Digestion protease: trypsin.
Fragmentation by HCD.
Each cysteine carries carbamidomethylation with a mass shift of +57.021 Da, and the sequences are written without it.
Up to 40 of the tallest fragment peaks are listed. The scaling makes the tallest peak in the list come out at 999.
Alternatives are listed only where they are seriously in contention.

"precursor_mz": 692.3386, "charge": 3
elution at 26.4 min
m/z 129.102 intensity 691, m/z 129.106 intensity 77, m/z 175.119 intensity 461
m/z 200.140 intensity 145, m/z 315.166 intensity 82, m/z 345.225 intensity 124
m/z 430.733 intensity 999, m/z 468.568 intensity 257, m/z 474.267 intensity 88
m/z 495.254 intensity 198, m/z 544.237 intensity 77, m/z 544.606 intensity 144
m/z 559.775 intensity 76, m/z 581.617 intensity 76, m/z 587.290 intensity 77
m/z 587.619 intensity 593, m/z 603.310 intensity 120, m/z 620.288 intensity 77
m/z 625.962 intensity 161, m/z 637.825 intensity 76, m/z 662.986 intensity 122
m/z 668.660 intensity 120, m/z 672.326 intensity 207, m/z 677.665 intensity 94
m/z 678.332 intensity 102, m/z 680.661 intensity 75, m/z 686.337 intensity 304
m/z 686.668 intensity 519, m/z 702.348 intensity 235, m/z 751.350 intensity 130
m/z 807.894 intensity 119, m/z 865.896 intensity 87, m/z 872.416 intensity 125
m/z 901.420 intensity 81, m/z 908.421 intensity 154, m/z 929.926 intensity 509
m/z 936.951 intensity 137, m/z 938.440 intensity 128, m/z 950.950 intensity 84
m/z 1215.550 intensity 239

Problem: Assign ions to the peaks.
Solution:
| m/z | ion |
|---|---|
| 175.119 | y1 |
| 200.140 | b2 |
| 315.166 | b3 |
| 345.225 | y3 |
| 430.733 | y7^2 |
| 474.267 | y4 |
| 495.254 | y8^2 |
| 544.237 | internal EREE |
| 559.775 | y9^2 |
| 587.619 | y14^3 |
| 603.310 | y5 |
| 625.962 | y15^3 |
| 637.825 | y10^2 |
| 668.660 | y16^3 |
| 672.326 | b6 |
| 686.337 | p-H2O^3 |
| 686.668 | p-NH3^3 |
| 702.348 | y11^2 |
| 751.350 | y12-NH3^2 |
| 807.894 | y13-NH3^2 |
| 865.896 | b14^2 |
| 872.416 | y14-NH3^2 |
| 901.420 | b15^2 |
| 929.926 | y15-NH3^2 |
| 938.440 | y15^2 |
| 950.950 | b16^2 |
| 1215.550 | b10 |

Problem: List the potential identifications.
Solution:
  AKDELN[Deamidated]EREETREEAVR (secure, 99%)